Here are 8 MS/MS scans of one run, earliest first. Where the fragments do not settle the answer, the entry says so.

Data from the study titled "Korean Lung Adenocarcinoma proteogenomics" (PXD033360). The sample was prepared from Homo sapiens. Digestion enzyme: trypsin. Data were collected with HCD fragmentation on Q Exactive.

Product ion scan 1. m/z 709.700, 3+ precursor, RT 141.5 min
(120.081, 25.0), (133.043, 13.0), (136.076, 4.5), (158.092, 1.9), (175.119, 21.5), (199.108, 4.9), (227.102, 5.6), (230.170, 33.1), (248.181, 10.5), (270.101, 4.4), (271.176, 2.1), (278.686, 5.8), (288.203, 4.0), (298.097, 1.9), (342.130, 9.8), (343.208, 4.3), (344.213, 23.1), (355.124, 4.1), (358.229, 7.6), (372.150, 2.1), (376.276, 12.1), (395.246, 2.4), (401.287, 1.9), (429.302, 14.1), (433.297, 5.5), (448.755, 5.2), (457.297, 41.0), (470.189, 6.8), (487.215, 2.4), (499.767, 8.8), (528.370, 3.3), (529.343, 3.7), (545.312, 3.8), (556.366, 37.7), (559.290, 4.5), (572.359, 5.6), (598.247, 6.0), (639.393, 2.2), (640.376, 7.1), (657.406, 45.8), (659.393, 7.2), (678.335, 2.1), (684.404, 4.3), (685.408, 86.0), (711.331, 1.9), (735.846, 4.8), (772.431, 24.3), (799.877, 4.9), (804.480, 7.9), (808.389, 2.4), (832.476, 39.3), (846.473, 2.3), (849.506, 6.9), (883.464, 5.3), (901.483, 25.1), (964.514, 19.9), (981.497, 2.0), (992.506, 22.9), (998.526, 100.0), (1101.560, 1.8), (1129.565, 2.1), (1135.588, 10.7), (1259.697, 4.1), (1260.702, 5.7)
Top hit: [TMT6plex]-NIVEFC[Carbamidomethyl]HPEDQQLLR [very strong, 99%]
Mods: a TMT 6/10/11-plex tag on the N-terminus and carbamidomethylation on C6; Matched intensity: 83%; Cleavages seen: 13 of 14; Protein: Aryl hydrocarbon receptor nuclear translocator (ARNT, P27540)
Peak annotations: F immonium = 120.081; C(cam) immonium = 133.043; y1-17 = 158.092; y1 = 175.119; PE-28 internal = 199.108; PE internal = 227.102; intact tag = 230.170; C[Carbamidomethyl]H-28 internal = 270.101; y2-17 = 271.176; y2 = 288.203; C[Carbamidomethyl]H internal = 298.097; PED internal = 342.130; b1 = 344.213; DQQ internal = 372.150; y3 = 401.287; a2 = 429.302; b2 = 457.297; PEDQ internal = 470.189; y8^2+ = 499.767; a3 = 528.370; y4 = 529.343; b3 = 556.366; y9-18^2+ = 559.290; PEDQQ internal = 598.247; y5-17 = 640.376; y5 = 657.406; b9^2+ = 678.335; b4 = 685.408; PEDQQL internal = 711.331; b10^2+ = 735.846; y6 = 772.431; b11^2+ = 799.877; a5 = 804.480; b5 = 832.476; y7-18 = 883.464; a6 = 964.514; y8-17 = 981.497; b6 = 992.506; y8 = 998.526; b7 = 1129.565; y9 = 1135.588

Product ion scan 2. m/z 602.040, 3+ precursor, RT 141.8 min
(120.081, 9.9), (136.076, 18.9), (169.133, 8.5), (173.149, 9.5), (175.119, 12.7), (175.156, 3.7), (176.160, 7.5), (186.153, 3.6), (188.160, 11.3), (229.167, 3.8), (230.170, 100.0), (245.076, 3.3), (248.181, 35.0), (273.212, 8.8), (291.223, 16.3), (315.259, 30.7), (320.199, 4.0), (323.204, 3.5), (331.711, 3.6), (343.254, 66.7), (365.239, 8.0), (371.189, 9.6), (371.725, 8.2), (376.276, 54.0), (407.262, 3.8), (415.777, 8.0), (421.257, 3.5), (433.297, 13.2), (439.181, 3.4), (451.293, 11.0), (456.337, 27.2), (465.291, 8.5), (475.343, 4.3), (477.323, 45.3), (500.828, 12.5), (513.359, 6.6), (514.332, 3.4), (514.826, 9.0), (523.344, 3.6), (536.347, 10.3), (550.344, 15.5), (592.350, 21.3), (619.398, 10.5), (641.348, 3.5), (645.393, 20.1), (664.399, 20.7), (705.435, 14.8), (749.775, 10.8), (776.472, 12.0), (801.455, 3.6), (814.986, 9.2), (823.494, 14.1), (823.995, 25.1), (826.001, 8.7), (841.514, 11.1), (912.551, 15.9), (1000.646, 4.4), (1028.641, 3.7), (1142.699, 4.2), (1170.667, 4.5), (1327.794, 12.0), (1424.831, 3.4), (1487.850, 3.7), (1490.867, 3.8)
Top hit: unidentified

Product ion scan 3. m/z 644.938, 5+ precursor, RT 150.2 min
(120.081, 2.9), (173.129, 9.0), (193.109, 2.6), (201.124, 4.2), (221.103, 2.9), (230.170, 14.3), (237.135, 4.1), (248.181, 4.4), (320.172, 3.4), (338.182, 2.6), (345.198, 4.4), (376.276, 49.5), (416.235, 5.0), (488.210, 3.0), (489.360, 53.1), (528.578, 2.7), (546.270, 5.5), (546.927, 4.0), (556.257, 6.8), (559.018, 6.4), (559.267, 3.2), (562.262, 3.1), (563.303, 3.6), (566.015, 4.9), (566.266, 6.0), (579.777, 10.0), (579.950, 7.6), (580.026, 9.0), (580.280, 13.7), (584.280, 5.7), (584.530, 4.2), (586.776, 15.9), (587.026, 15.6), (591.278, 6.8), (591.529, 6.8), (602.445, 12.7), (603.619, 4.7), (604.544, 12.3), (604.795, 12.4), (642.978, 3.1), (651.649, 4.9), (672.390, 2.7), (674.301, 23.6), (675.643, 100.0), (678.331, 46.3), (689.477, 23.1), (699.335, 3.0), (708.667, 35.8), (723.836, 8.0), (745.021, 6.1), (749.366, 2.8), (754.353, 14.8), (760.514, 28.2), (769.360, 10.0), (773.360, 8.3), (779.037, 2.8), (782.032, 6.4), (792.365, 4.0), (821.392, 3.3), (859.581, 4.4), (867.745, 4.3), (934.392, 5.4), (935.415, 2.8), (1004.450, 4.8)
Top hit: [TMT6plex]-DAFDAGERPSFDRDTDVHTVASLLK[TMT6plex] [very strong, 99%]
Mods: a TMT 6/10/11-plex tag on the N-terminus and a TMT 6/10/11-plex tag on K25; Matched intensity: 64%; Cleavages seen: 17 of 24; Protein: Rho GTPase-activating protein 25 (ARHGAP25, P42331)
Peak annotations: F immonium = 120.081; TV-28 internal = 173.129; TV internal = 201.124; intact tag = 230.170; VH internal = 237.135; VHT-18 internal = 320.172; VHT internal = 338.182; b1 = 345.198; y1 = 376.276; b2 = 416.235; DRDT internal = 488.210; y2 = 489.360; b8^2+ = 546.270; b3 = 563.303; y3 = 602.445; b14^3+ = 603.619; b16^3+ = 675.643; b4 = 678.331; y4 = 689.477; b17^3+ = 708.667; b5 = 749.366; b18^3+ = 754.353; y5 = 760.514; b12^2+ = 769.360; y6 = 859.581; b16-17^2+ = 1004.450

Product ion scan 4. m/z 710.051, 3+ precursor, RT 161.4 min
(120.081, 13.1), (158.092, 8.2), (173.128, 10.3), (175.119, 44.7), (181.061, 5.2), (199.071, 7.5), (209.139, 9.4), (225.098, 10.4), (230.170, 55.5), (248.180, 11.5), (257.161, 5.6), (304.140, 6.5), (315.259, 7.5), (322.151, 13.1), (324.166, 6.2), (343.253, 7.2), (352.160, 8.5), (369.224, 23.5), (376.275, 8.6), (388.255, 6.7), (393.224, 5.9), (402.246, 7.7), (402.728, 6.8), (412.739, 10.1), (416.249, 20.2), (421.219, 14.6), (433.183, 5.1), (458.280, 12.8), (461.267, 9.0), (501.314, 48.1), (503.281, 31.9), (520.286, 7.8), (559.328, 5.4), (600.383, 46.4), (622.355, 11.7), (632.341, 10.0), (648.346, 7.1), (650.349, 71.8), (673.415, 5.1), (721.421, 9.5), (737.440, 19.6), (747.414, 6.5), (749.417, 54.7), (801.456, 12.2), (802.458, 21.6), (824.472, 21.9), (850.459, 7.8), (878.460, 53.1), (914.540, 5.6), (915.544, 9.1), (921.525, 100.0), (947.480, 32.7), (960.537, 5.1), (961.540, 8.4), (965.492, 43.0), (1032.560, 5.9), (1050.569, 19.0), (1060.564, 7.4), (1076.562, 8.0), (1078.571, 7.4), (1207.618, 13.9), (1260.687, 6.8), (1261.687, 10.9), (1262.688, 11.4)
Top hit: [TMT6plex]-WSFVESLEPSHVVQVR [very strong, 99%]
Mods: a TMT 6/10/11-plex tag on the N-terminus; Matched intensity: 79%; Cleavages seen: 14 of 15; Protein: Large ribosomal subunit protein mL45 (MRPL45, Q9BRJ2)
Peak annotations: F immonium = 120.081; y1-17 = 158.092; y1 = 175.119; SH internal = 225.098; intact tag = 230.170; y2-17 = 257.161; PSH-18 internal = 304.140; PSH internal = 322.151; SHV internal = 324.166; y6^2+ = 369.224; a1 = 388.255; y3 = 402.246; y7^2+ = 412.739; b1 = 416.249; PSHV internal = 421.219; y8^2+ = 461.267; y4 = 501.314; b2 = 503.281; PSHVV internal = 520.286; y5 = 600.383; a3 = 622.355; b3-18 = 632.341; PSHVVQ internal = 648.346; b3 = 650.349; a4 = 721.421; y6 = 737.440; b4 = 749.417; y7 = 824.472; b5 = 878.460; y8 = 921.525; b6-18 = 947.480; b6 = 965.492; y9-18 = 1032.560; y9 = 1050.569; b7-18 = 1060.564; b7 = 1078.571; b8 = 1207.618
Probable second peptide in the scan: [TMT6plex]-IDTIEIITDR, 2+, precursor 709.41. Ions: b2 = 458.280; b3 = 559.328; b5 = 801.456; b6 = 914.540; y8 = 960.537

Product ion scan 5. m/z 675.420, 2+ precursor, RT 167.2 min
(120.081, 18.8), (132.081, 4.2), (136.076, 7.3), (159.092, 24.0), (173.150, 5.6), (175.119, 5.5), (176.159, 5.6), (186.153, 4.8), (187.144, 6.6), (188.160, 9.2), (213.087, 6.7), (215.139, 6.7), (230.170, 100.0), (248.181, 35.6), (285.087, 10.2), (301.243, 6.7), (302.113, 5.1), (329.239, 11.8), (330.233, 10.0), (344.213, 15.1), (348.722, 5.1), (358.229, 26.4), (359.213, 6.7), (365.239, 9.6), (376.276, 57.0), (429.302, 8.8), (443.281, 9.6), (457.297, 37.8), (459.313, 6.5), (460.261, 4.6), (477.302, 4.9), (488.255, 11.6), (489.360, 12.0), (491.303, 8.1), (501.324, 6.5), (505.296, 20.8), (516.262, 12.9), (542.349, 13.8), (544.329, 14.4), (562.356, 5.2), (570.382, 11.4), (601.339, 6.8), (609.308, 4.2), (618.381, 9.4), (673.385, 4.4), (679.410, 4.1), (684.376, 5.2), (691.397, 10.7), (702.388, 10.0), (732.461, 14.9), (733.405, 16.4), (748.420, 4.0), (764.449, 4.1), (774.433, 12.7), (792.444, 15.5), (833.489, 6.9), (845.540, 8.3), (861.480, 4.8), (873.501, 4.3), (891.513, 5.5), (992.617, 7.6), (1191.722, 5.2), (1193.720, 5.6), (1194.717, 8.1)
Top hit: [TMT6plex]-QFLGWLK[TMT6plex] [weak, 55%]
Peak annotations: F immonium = 120.081; W immonium = 159.092; intact tag = 230.170; a1 = 330.233; b1 = 358.229; y1 = 376.276; a2 = 477.302; y2 = 489.360; b2 = 505.296; b3 = 618.381; y4 = 732.461; a5 = 833.489; y5 = 845.540; b5 = 861.480; y6 = 992.617
Probable second peptide in the scan: [TMT6plex]-NISFTVWDVGGQDK[TMT6plex], 3+, precursor 675.37. Ions: b2 = 457.297; y2 = 491.303; b3 = 544.329; b4 = 691.397; y5 = 733.405; b5 = 792.444; b6 = 891.513

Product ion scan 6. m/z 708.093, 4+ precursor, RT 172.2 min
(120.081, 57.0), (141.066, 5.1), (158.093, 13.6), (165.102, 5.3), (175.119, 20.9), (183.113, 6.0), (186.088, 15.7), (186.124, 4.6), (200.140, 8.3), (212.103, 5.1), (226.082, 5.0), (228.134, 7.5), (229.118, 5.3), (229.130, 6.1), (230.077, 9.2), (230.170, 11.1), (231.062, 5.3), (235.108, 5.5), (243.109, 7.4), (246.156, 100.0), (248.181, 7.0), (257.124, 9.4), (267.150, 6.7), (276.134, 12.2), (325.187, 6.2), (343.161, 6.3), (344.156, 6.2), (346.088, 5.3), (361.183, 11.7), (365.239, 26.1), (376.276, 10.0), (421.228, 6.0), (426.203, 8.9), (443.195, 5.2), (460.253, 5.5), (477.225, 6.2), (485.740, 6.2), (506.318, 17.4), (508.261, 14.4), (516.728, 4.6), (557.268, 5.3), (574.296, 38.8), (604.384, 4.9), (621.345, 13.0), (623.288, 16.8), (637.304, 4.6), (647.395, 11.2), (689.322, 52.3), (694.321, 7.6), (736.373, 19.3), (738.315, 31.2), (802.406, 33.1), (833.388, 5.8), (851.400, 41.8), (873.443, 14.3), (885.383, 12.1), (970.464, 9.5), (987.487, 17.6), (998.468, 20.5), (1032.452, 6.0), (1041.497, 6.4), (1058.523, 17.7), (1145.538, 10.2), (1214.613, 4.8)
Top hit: [TMT6plex]-IYDDDFFQNLDGVANALDNVDAR [very strong, 99%]
Mods: a TMT 6/10/11-plex tag on the N-terminus; Matched intensity: 73%; Cleavages seen: 17 of 22; Protein: Ubiquitin-like modifier-activating enzyme 1 (UBA1, P22314)
Peak annotations: F immonium = 120.081; y1-17 = 158.093; y1 = 175.119; AN internal = 186.088; NL-28 internal = 200.140; NL internal = 228.134; LD internal = 229.118; y2-17 = 229.130; DN internal = 230.077; intact tag = 230.170; DD internal = 231.062; QN internal = 243.109; y2 = 246.156; ANA internal = 257.124; FQ internal = 276.134; NLD internal = 343.161; y3-17 = 344.156; DDD internal = 346.088; y3 = 361.183; y4 = 460.253; b2 = 506.318; y5-17 = 557.268; y5 = 574.296; b3 = 621.345; y6 = 689.322; b4 = 736.373; y7 = 802.406; b5-18 = 833.388; b5 = 851.400; y8 = 873.443; y9-17 = 970.464; y9 = 987.487; b6 = 998.468; y10-17 = 1041.497; y10 = 1058.523; b7 = 1145.538; y12 = 1214.613

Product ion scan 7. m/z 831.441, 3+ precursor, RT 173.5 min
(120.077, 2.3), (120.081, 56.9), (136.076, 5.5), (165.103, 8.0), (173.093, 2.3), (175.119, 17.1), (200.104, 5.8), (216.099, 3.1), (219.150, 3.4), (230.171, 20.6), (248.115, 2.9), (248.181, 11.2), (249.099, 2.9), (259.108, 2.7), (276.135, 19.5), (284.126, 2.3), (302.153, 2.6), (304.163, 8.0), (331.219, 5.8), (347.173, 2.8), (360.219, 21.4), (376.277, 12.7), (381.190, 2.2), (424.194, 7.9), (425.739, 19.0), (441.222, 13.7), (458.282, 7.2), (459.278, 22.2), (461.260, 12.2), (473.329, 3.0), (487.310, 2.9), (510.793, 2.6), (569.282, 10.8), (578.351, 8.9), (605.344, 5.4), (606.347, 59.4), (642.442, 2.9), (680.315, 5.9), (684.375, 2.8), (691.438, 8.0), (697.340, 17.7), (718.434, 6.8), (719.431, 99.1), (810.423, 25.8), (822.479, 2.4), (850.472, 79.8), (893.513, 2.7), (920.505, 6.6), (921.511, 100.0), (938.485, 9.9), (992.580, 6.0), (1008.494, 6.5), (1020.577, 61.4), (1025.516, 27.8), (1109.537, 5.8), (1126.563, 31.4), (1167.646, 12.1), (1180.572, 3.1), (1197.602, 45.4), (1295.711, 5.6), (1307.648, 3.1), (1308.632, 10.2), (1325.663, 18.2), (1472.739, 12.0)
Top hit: [TMT6plex]-TQFLMAVFQATSQIQQHER [strong, 90%]
Mods: a TMT 6/10/11-plex tag on the N-terminus; Matched intensity: 85%; Cleavages seen: 18 of 18; Protein: Nesprin-1 (SYNE1, Q8NF91)
Peak annotations: F immonium = 120.081; AT internal = 173.093; y1 = 175.119; QA internal = 200.104; SQ internal = 216.099; intact tag = 230.171; QF internal = 276.135; MAV internal = 302.153; y2 = 304.163; b1 = 331.219; FQA internal = 347.173; y3-17 = 424.194; y3 = 441.222; b2 = 459.278; y4 = 569.282; a3 = 578.351; b3 = 606.347; y5-17 = 680.315; a4 = 691.438; y5 = 697.340; b4 = 719.431; y6 = 810.423; a5 = 822.479; b5 = 850.472; a6 = 893.513; b6 = 921.511; y7 = 938.485; a7 = 992.580; y8-17 = 1008.494; b7 = 1020.577; y8 = 1025.516; y9-17 = 1109.537; y9 = 1126.563; b8 = 1167.646; y10-17 = 1180.572; y10 = 1197.602; b9 = 1295.711; y11-18 = 1307.648; y11-17 = 1308.632; y11 = 1325.663; y12 = 1472.739

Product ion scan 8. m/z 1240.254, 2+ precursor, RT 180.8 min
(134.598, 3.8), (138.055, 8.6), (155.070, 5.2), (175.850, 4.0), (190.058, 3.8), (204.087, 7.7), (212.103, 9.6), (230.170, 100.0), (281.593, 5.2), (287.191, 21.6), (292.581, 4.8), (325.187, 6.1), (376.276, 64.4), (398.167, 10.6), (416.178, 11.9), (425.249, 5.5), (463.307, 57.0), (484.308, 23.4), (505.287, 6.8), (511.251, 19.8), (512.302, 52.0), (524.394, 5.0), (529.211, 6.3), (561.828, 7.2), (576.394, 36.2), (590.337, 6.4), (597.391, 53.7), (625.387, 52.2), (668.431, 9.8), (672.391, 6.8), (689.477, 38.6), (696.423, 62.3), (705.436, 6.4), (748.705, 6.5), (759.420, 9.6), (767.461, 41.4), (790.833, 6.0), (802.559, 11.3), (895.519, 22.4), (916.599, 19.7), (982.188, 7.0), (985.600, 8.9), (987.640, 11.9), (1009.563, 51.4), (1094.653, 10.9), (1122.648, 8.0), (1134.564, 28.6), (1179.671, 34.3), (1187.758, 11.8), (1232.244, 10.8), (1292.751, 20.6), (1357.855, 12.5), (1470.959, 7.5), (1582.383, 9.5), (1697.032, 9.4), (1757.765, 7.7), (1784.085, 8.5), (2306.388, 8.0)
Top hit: [TMT6plex]-GPQLAAQNLGISLANLLLSK[TMT6plex] [very strong, 99%]
Mods: a TMT 6/10/11-plex tag on the N-terminus and a TMT 6/10/11-plex tag on K20; Matched intensity: 76%; Cleavages seen: 17 of 19; Protein: Porphobilinogen deaminase (HMBS, P08397)
Peak annotations: intact tag = 230.170; b1 = 287.191; y1 = 376.276; y2 = 463.307; a3 = 484.308; b3 = 512.302; y3 = 576.394; a4 = 597.391; b4 = 625.387; a5 = 668.431; y4 = 689.477; b5 = 696.423; b6 = 767.461; y5 = 802.559; b7 = 895.519; y6 = 916.599; y7 = 987.640; b8 = 1009.563; a9 = 1094.653; b9 = 1122.648; b10 = 1179.671; y9 = 1187.758; b11 = 1292.751; y11 = 1357.855; y15 = 1784.085